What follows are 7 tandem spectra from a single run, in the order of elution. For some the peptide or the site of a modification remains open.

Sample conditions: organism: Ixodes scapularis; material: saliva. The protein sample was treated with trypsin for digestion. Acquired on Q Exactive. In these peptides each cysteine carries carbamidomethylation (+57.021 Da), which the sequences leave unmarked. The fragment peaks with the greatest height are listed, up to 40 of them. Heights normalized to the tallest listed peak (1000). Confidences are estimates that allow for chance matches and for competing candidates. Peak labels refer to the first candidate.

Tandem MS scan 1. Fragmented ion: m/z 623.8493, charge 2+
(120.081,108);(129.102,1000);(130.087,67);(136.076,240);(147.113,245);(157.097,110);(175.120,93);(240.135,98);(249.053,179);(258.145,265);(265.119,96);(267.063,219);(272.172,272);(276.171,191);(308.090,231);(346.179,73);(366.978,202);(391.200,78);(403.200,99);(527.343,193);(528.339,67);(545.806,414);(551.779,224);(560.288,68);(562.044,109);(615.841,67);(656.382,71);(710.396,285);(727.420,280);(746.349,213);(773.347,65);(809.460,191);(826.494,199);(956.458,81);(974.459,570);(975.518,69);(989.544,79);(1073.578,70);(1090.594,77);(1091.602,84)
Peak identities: none made
Possible sequences: unidentified

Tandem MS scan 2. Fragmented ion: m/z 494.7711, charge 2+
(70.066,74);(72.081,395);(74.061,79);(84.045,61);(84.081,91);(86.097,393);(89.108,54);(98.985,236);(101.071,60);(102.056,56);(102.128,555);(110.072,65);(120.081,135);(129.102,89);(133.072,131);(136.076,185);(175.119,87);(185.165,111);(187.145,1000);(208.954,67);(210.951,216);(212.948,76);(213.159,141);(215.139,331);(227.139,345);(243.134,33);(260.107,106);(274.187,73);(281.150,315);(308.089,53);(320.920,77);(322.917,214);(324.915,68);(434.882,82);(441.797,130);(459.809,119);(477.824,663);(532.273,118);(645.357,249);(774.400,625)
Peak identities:
- y1 +R, 175.12
- y2 +V, 274.19
- y4 +EE, 532.27
- y5 +L, 645.36
- y6 +E, 774.40
- b2 +TL, 215.14
- a1, 74.06
- a2, 187.15
- internal LE, 243.13
- imm(V), 72.08
- imm(E-H2O), 84.05
- imm(L/I), 86.10
- imm(E), 102.06
Possible sequences:
1. TLELEEVR, 85%
Matched intensity: 44%; Cleavages seen: 5 of 7

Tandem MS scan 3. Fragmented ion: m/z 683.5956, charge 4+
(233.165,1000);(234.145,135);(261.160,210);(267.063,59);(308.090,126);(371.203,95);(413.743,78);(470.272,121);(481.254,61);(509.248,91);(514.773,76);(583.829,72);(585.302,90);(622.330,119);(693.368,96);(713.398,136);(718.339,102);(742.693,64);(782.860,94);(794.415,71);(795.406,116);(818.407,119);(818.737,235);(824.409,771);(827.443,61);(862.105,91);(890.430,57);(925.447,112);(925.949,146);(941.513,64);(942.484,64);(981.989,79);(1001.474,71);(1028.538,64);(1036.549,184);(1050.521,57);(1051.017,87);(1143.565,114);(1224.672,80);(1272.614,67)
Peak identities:
- y2 +SK, 234.15
- y3 +H, 371.20
- y11, 1272.61
- b4, 470.27
Possible sequences:
1. LREAEARLMFNQALSAVHYCHSK, 60%

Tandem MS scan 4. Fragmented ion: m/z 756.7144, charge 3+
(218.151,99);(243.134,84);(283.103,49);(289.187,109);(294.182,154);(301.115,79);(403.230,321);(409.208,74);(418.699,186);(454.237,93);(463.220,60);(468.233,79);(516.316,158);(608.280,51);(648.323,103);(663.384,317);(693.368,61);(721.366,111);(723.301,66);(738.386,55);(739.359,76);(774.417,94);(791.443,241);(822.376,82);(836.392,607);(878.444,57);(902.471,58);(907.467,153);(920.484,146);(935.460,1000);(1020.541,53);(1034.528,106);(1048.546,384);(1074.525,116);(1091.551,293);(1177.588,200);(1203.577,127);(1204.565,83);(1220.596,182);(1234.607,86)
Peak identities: none made
Possible sequences: none found

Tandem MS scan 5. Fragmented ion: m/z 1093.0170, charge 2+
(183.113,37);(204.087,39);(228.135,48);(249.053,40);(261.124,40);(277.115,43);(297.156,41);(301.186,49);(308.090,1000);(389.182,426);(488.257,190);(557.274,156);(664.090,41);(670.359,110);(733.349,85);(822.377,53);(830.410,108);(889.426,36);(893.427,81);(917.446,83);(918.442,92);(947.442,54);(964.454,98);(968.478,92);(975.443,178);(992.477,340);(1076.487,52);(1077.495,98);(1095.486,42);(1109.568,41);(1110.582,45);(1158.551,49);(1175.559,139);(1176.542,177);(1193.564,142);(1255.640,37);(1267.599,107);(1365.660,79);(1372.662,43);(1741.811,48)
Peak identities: none made
Possible sequences: not identified

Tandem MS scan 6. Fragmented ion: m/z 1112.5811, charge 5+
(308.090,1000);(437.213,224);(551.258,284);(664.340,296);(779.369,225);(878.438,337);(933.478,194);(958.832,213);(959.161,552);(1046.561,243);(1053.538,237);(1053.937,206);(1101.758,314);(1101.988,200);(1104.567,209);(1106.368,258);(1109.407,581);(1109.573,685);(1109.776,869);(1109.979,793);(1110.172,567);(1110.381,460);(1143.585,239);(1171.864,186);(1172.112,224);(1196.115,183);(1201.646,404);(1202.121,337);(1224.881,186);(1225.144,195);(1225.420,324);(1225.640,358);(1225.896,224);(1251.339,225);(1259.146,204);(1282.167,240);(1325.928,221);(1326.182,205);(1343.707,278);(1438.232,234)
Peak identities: none made
Possible sequences: unassigned

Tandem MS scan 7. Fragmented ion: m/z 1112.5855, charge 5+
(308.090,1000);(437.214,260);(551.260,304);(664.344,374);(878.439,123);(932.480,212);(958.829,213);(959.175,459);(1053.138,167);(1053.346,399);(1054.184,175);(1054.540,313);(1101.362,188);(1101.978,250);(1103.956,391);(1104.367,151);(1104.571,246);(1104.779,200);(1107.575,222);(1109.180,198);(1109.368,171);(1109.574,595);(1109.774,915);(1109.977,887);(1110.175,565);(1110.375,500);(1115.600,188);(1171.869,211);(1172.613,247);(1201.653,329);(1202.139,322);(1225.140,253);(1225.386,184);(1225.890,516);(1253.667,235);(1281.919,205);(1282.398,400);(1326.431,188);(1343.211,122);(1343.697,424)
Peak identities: none made
Possible sequences: no confident match